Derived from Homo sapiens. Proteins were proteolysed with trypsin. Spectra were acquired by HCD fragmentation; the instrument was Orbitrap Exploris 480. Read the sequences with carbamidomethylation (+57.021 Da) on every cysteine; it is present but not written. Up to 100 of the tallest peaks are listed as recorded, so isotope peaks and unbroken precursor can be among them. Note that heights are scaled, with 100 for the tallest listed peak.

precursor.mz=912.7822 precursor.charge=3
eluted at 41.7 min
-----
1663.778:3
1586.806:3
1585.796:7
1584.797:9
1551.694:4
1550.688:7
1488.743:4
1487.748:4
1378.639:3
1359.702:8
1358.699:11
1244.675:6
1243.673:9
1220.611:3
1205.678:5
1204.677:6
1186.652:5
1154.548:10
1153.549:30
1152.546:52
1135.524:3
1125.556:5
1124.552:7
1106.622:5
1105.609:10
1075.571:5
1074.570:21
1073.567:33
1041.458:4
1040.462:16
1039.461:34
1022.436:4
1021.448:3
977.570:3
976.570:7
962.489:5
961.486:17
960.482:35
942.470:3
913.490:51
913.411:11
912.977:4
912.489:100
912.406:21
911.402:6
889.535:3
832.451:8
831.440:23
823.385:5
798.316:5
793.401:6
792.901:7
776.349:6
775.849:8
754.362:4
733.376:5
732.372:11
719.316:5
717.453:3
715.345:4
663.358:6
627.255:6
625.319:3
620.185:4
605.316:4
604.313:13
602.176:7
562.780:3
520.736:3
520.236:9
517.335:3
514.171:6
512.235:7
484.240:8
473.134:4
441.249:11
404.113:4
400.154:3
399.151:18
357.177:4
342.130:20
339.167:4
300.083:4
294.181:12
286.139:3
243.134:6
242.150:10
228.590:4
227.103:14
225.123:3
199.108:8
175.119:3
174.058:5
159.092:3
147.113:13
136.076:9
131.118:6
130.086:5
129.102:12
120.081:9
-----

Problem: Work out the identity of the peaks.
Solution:
Imm-F: 120.081
y1-18: 129.102
y1-17: 130.086
Imm-Y: 136.076
y1: 147.113
int PE-28: 199.108
b2-17: 225.123
int PE: 227.103
b2: 242.150
int LE: 243.134
int DGL: 286.139
y2: 294.181
b3-17: 339.167
int PED: 342.130
int EVQ: 357.177
int PEDG: 399.151
int PEDG isotope: 400.154
y3: 441.249
int PEDGL: 512.235
int HCTD: 514.171
b9^2: 520.236
b9^2 isotope: 520.736
y4: 604.313
y4 isotope: 605.316
int PEDGLL: 625.319
b6: 663.358
y5-17: 715.345
y5: 732.372
y5 isotope: 733.376
b14^2: 775.849
b14^2 isotope: 776.349
y13^2: 792.901
y13^2 isotope: 793.401
b7: 823.385
y6: 831.440
y7-18: 942.470
y7: 960.482
y7 isotope: 961.486
y7 2nd isotope: 962.489
b9-18: 1021.448
b9-17: 1022.436
b9: 1039.461
b9 isotope: 1040.462
b9 2nd isotope: 1041.458
y8: 1073.567
y8 isotope: 1074.570
y8 2nd isotope: 1075.571
a10: 1124.552
a10 isotope: 1125.556
b10-17: 1135.524
b10: 1152.546
b10 isotope: 1153.549
b10 2nd isotope: 1154.548
y9: 1186.652
y10: 1243.673
y10 isotope: 1244.675
y11: 1358.699
y11 isotope: 1359.702
b12: 1378.639
y12: 1487.748
y12 isotope: 1488.743
b14: 1550.688
b14 isotope: 1551.694
y13: 1584.797
y13 isotope: 1585.796
y13 2nd isotope: 1586.806
b15: 1663.778

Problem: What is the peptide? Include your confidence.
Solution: IQNAVHCTDLPEDGLLEVQYFFK
Estimated confidence: 99%

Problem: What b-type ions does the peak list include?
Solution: b2, b6, b7, b9, b10, b12, b14 and b15.